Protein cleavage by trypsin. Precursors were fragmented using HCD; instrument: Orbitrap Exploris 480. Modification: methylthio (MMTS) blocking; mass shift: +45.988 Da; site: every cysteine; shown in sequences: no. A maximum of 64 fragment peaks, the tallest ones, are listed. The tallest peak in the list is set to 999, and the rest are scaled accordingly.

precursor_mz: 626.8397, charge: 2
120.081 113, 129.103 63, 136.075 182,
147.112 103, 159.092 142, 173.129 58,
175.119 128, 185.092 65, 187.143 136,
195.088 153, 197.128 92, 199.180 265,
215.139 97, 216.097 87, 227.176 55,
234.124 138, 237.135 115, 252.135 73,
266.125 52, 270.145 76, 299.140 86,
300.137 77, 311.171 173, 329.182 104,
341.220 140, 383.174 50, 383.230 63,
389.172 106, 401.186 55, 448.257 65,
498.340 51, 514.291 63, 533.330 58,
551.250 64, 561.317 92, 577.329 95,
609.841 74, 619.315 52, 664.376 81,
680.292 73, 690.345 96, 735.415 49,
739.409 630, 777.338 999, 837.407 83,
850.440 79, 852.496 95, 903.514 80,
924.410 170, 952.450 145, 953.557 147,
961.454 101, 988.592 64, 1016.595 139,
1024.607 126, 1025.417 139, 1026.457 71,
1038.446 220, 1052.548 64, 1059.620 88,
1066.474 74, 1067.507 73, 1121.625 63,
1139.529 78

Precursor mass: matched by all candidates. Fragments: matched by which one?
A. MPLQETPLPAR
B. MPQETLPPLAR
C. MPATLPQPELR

Answer: C, MPATLPQPELR.

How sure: secure
Marked peaks: 175.12 -> y1 | 300.14 -> b3 | 383.17 -> b4-H2O | 401.19 -> b4 | 514.29 -> y4 | 561.32 -> y10^2 | 739.41 -> y6 | 852.50 -> y7 | 953.56 -> y8 | 1121.63 -> y10